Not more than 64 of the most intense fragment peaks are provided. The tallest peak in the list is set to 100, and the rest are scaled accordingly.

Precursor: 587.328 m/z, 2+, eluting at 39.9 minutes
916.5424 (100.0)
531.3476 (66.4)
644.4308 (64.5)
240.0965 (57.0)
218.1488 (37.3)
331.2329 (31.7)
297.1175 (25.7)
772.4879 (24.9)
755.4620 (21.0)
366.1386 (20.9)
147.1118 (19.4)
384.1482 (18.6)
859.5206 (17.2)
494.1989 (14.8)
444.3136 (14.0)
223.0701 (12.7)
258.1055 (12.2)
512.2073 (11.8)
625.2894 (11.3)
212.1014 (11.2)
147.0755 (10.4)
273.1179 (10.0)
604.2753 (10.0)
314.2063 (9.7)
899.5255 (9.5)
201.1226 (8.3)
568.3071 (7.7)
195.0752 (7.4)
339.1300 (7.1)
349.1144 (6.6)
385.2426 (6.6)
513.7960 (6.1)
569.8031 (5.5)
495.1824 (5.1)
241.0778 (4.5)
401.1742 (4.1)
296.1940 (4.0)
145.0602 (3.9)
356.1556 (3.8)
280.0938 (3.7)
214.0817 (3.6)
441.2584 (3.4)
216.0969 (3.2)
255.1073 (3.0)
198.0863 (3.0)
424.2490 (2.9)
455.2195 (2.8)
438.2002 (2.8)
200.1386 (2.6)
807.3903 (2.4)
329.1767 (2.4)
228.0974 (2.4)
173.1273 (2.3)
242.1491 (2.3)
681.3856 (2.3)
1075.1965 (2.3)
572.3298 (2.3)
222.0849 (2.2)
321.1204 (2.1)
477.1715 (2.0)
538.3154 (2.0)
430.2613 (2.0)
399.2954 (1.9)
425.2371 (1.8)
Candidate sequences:
  EQGSQLSLLAK, almost certain, 99%
Share of listed intensity explained: 77%
Precursor neutral mass: 1172.641 Da
Residues whose order the peaks leave open: E1-Q2
Ions assigned: 916.54 (y9), 531.35 (y5), 644.43 (y6), 240.10 (b2-H2O), 218.15 (y2), 331.23 (y3), 297.12 (b3-H2O), 772.49 (y7), 755.46 (y7-NH3), 147.11 (y1), 384.15 (b4-H2O), 859.52 (y8), 444.31 (y4), 258.11 (b2), 512.21 (b5-H2O), 625.29 (b6-H2O), 273.12 (int(QGS)), 314.21 (y3-NH3), 201.12 (y2-NH3), 385.24 (int(SLLA)), 513.80 (y10-H2O(2+)), 241.08 (b2-NH3), 401.17 (int(QGSQ)), 145.06 (int(GS)), 216.10 (int(SQ)), 255.11 (int(QGS-H2O)), 198.09 (int(SQ-H2O)), 200.14 (y2-H2O), 242.15 (int(QL)), 430.26 (y8(2+))

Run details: Derived from Arabidopsis thaliana. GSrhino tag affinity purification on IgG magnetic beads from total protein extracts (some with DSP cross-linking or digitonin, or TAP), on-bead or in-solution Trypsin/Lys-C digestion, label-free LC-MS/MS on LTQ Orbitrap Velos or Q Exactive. The proteins underwent trypsin digestion.